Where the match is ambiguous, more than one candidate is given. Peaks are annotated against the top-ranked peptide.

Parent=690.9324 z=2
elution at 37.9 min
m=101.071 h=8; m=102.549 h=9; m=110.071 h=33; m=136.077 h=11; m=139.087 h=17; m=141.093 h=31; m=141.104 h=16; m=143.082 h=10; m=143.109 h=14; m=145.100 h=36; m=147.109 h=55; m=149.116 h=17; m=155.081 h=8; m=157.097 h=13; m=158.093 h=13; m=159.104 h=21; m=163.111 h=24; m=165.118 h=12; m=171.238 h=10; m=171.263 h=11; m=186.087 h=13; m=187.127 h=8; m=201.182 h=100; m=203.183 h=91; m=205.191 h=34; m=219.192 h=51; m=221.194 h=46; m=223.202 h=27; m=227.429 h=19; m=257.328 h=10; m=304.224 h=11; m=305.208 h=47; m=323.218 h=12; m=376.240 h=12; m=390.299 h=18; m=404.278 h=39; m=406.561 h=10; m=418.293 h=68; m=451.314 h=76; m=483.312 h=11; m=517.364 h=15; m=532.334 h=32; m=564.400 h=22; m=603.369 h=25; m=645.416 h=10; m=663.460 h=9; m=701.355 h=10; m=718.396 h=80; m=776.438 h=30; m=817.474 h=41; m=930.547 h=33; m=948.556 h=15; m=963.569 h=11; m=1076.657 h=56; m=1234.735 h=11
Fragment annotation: [(451.314, "y1 +K(itraq8)"), (564.400, "y2 +L"), (663.460, "y3 +V"), (963.569, "y6 +NAD"), (418.293, "b1 +(itraq8)-L"), (532.334, "b2 +N"), (603.369, "b3 +A"), (718.396, "b4 +D"), (930.547, "b6 +VL"), (390.299, "a1"), (305.208, "tag ion")]
Top hit: (itraq8)-LNADVLK(itraq8)
Certainty: high, 99%
Modified residues: an iTRAQ 8-plex tag on the N-terminus and an iTRAQ 8-plex tag on K7 | Molecular formula: C48[13C]14H109N15[15N]2O17 | Calculated monoisotopic mass: 1379.8598 Da | Mass error: -6.9 ppm | Intensity explained: 29% | Order not shown by the fragments: none

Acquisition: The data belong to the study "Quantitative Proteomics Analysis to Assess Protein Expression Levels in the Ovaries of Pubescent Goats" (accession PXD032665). The sample comes from Capra hircus. Sample conditions: strain: Anhui white goat; material: ovary; itraq mix: prepubertal and pubertal ovaries. Protease: trypsin. What were the spectra measured on? Q Exactive HF.